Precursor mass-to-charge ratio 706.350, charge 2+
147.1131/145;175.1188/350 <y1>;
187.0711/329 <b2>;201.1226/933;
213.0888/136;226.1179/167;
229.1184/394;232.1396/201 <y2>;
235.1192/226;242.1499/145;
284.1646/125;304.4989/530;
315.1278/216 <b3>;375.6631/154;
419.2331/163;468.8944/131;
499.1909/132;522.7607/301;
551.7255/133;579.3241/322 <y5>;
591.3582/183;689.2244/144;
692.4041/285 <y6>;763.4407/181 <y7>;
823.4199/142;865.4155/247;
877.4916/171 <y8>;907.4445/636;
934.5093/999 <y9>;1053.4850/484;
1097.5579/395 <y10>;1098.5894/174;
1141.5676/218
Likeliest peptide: ADQYGNAISLFGR
Chance of being right: 0.99
PTMs: none
Monoisotopic mass: 1410.6892 Da
Bond coverage: 9 of 12
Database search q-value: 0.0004
Measured neutral mass: 1410.685 Da
Cleavage: one end was not made by the enzyme

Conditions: Sampled organism(s): Homo sapiens. Sample details: material: cells; extract: streptavidin pull-down of biotinylated proteins. Proteins were subjected to digestion with trypsin. The instrument in this experiment was Q Exactive HF. Where isotope peaks gave a fragment's charge, it was converted to its singly charged m/z.